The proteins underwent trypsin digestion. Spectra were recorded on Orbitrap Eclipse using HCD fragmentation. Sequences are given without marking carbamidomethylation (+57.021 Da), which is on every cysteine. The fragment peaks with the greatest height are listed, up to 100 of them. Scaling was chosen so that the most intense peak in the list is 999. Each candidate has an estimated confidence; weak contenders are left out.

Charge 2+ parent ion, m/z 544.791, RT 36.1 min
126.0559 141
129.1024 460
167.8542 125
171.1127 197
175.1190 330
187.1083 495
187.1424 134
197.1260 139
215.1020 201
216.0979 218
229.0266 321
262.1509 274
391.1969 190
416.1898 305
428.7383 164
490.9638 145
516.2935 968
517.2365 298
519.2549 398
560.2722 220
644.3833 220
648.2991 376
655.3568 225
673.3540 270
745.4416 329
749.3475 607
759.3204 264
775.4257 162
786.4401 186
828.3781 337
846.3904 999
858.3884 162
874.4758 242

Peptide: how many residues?
It contains 9 residues.

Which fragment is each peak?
[(175.12, "y(1)"), (187.11, "a(2)"), (215.10, "b(2)"), (428.74, "y(7)-H2O²⁺"), (516.29, "y(4)"), (644.38, "y(5)"), (745.44, "y(6)"), (874.48, "y(7)")]

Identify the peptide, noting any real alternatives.
1. DVETKPPFR - 99%

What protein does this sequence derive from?
Junctional cadherin 5-associated protein (JCAD, Q9P266), residues 1205 to 1213.

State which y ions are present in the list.
y1, y4, y5, y6 and y7.

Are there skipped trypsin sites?
None present.